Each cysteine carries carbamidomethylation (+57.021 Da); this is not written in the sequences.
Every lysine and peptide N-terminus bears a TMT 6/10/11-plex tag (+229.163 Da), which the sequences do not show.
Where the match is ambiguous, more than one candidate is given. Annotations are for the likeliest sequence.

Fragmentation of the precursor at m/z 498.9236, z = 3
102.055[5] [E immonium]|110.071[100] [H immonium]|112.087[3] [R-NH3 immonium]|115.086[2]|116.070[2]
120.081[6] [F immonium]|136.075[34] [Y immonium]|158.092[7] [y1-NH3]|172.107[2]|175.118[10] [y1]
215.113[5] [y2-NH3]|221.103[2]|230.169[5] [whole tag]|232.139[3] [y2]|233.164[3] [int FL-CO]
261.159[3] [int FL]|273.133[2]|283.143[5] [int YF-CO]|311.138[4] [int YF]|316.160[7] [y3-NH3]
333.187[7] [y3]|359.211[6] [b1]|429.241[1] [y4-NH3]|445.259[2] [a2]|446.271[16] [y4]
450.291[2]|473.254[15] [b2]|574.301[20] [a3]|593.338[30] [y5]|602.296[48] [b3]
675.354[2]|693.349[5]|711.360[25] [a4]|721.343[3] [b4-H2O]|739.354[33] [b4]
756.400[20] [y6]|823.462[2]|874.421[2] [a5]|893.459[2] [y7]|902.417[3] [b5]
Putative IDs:
  ENEHYFLTGR: firm, 99%
PTMs: only the fixed ones | Monoisotopic mass: 1493.7466 Da | Precursor error: +1.6 ppm | Bond coverage: 9 of 9 | From protein: MYND-type domain-containing protein (NEMVEDRAFT_v1g245520, A7SIP0)

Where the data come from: The sample originates from Nematostella vectensis. The sample: material: decellularized mesoglea (extracellular matrix). Digest: trypsin. Instrument used: Q Exactive.